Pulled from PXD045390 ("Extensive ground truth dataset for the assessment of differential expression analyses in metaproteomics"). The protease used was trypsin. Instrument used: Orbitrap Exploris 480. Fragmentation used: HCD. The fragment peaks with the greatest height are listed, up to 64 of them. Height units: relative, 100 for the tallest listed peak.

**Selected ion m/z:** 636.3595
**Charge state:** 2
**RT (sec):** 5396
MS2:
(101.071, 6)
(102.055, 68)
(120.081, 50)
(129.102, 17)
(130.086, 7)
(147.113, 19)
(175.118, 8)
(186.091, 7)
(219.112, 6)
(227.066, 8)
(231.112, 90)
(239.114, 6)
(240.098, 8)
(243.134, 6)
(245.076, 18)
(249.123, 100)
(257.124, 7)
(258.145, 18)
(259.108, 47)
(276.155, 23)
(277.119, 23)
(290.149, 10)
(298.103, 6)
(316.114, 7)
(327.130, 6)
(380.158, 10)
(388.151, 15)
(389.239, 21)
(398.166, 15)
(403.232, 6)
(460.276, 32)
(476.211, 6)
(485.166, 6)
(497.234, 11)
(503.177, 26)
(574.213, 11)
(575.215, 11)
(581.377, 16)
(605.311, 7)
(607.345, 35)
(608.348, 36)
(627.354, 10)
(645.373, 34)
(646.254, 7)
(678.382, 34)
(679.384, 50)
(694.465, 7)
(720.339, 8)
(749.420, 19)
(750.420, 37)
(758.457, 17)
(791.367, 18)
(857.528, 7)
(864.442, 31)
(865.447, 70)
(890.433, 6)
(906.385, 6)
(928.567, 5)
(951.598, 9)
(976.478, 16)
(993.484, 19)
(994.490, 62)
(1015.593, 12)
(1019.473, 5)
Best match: QQSAVIPLLM[+15.9949]R
Probability correct: 0.90
Modified residues: oxidation on M10
Chemical formula: C55H98N16O16S
Mass error: -1.8 ppm
Explained intensity: 13%
Cleavages seen: 6 of 10
Neutral mass: 1270.704 Da
Residues the ladder does not order: P7-M10
Marked peaks:
101.071  a1
175.118  y1
239.114  b2-18
240.098  b2-17
257.124  b2
327.130  b3-17
398.166  b4-17
497.234  b5-17
581.377  y5-64
645.373  y5
694.465  y6-64
758.457  y6
857.528  y7
928.567  y8
951.598  y9-64
1015.593  y9
Probable co-eluting peptide: EFEDAAFALEK (2+), giving y1 147.113, y2 276.155, b2 277.119, y3 389.239, y4 460.276, y5 607.345, y6 678.382, y7 749.420, y8 864.442, y9 993.484